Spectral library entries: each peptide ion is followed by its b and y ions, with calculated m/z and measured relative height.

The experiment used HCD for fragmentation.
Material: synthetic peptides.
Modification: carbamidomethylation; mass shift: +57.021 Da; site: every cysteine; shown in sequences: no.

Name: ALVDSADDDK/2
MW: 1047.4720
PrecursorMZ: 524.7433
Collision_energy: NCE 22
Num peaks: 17
147.113 3 y(1)
185.128 73 b(2)
262.140 3 y(2)
284.197 19 b(3)
377.167 2 y(3)
399.224 5 b(4)
432.683 25 y(8)++
486.256 2 b(5)
489.225 8 y(9)++
492.194 4 y(4)
563.231 7 y(5)
650.263 19 y(6)
765.290 69 y(7)
787.347 1 b(8)
864.358 100 y(8)
902.374 2 b(9)
977.442 1 y(9)

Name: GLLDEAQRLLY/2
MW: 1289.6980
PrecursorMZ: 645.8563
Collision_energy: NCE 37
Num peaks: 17
171.113 44 b(2)
182.081 24 y(1)
284.197 12 b(3)
295.165 10 y(2)
399.224 5 b(4)
442.235 6 b(8)++
528.266 1 b(5)
564.350 21 y(4)
599.304 2 b(6)
692.409 28 y(5)
763.446 61 y(6)
883.463 47 b(8)
892.489 63 y(7)
996.547 24 b(9)
1007.516 100 y(8)
1109.631 6 b(10)
1120.600 33 y(9)

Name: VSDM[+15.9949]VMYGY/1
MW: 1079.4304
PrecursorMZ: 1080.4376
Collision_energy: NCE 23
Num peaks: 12
302.135 2 b(3)
402.166 4 y(3)
449.170 33 b(4)
533.206 6 y(4)
548.238 48 b(5)
632.275 4 y(5)
679.279 91 b(6)
779.310 4 y(6)
842.342 100 b(7)
894.337 4 y(7)
899.364 40 b(8)
981.369 1 y(8)

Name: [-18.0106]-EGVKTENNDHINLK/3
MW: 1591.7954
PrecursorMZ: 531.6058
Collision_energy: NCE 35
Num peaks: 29
147.113 64 y(1)
169.061 4 b(2)
260.197 23 y(2)
268.129 3 b(3)
312.695 32 y(5)++
370.208 12 y(6)++
374.240 40 y(3)
396.224 12 b(4)
427.230 11 y(7)++
484.251 16 y(8)++
487.324 44 y(4)
497.272 24 b(5)
548.773 12 y(9)++
553.747 77 b(10)++
599.297 41 y(10)++
610.289 20 b(11)++
624.383 34 y(5)
626.314 19 b(6)
663.344 15 y(11)++
667.310 100 b(12)++
723.852 16 b(13)++
739.410 13 y(6)
740.357 13 b(7)
853.453 6 y(7)
854.400 7 b(8)
967.496 7 y(8)
969.427 36 b(9)
1106.486 12 b(10)
1219.570 1 b(11)

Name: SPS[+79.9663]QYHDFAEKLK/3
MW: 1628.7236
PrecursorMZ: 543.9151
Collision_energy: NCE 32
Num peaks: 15
147.113 93 y(1)
185.092 64 b(2)
260.197 46 y(2)
368.224 25 y(6)++
388.292 32 y(3)
425.737 30 y(7)++
494.267 21 y(8)++
517.334 42 y(4)
575.798 41 y(9)++
588.372 98 y(5)
639.828 35 y(10)++
735.440 89 y(6)
850.467 100 y(7)
987.526 26 y(8)
1150.589 14 y(9)

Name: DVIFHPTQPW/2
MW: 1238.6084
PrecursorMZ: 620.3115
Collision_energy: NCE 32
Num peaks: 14
205.097 23 y(1)
215.103 12 b(2)
302.150 100 y(2)
328.187 10 b(3)
475.255 4 b(4)
612.314 27 b(5)
628.309 4 y(5)
709.367 1 b(6)
765.368 1 y(6)
810.414 5 b(7)
912.436 3 y(7)
938.473 22 b(8)
1025.520 3 y(8)
1035.526 1 b(9)

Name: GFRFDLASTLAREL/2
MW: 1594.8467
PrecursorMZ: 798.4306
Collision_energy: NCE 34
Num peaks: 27
132.102 5 y(1)
205.097 29 b(2)
261.145 5 y(2)
361.198 38 b(3)
404.211 2 b(7)++
417.246 10 y(3)
488.283 12 y(4)
498.251 5 b(9)++
508.267 5 b(4)
601.367 10 y(5)
623.294 100 b(5)
668.362 57 b(12)++
696.386 12 y(12)++
702.414 12 y(6)
732.883 29 b(13)++
736.378 12 b(6)
769.920 5 y(13)++
789.446 67 y(7)
807.415 19 b(7)
860.484 52 y(8)
894.447 10 b(8)
973.568 86 y(9)
995.495 21 b(9)
1088.595 31 y(10)
1108.579 14 b(10)
1179.616 14 b(11)
1235.663 43 y(11)